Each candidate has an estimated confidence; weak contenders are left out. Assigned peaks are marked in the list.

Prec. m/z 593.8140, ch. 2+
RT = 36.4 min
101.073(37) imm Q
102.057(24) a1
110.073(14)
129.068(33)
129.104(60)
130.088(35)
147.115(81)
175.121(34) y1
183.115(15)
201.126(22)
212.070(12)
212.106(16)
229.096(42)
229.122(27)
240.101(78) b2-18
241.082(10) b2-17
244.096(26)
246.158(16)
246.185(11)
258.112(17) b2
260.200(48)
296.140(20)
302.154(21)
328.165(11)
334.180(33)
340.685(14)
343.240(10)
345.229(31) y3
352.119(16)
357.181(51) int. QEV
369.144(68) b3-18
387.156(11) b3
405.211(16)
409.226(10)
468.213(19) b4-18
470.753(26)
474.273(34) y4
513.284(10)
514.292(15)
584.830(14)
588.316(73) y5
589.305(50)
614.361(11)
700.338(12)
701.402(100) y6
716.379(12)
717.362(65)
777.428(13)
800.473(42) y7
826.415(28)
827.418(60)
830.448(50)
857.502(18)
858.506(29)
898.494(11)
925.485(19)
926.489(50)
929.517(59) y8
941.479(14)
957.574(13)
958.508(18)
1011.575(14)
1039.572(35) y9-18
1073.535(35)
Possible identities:
* EQEVLNEAVR - 0.99
Calculated monoisotopic mass: 1185.5990 Da
Backbone bonds with an ion: 7 of 9
Precursor neutral mass: 1185.613 Da
Stretches of unproven order: E1-Q2, A8-V9

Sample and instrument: Peptides were produced with trypsin as the protease. Instrument: Q Exactive HF-X, HCD.